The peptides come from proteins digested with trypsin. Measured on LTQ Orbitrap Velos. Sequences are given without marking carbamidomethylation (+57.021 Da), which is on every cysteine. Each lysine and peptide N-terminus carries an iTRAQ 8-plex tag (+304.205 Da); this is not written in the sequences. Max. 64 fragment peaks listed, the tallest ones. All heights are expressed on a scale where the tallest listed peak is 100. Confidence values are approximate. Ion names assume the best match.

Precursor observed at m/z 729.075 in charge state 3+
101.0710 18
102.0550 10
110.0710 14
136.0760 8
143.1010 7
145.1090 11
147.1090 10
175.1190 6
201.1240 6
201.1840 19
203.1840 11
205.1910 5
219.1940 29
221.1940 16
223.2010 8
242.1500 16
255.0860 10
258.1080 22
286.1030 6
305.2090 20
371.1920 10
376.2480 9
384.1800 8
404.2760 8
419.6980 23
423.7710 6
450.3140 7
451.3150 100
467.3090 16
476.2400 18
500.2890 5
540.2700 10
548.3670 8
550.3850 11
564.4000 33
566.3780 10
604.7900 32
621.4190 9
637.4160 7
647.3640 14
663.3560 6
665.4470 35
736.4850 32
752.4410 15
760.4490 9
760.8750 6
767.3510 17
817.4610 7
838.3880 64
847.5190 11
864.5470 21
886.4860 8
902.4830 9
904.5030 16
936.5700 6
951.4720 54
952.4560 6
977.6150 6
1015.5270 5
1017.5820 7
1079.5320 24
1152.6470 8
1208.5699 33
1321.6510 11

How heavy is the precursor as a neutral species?
Mass (neutral) 2184.203 Da, computed as (m/z − 1.00728) × 3.

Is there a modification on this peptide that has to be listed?
Yes (oxidation on M2).

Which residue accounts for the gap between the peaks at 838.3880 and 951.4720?
The match is leucine or isoleucine (L/I): gap 113.0840, residue mass 113.0841.

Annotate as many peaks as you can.
  451.3150 y1
  564.4000 y2
  665.4470 y3
  736.4850 y4
  864.5470 y5
  376.2480 b1
  767.3510 b4
  838.3880 b5
  951.4720 b6
  1079.5320 b7
  1208.5699 b8
  1321.6510 b9
  847.5190 y5-NH3
  423.7710 y5-H2O²⁺
  1015.5270 b7-CH4SO
  242.1500 internal LQ
  258.1080 internal QE
  371.1920 internal LQE
  101.0710 Imm-Q
  102.0550 Imm-E
  305.2090 whole tag

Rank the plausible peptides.
AM(+15.99)EDALQELQATIK
Confidence in the match: near certain, 99%

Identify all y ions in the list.
y1, y2, y3, y4 and y5.

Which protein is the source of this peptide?
Conserved oligomeric Golgi complex subunit 8 (PHATRDRAFT_43008, B7FQB5), residues 106 to 119.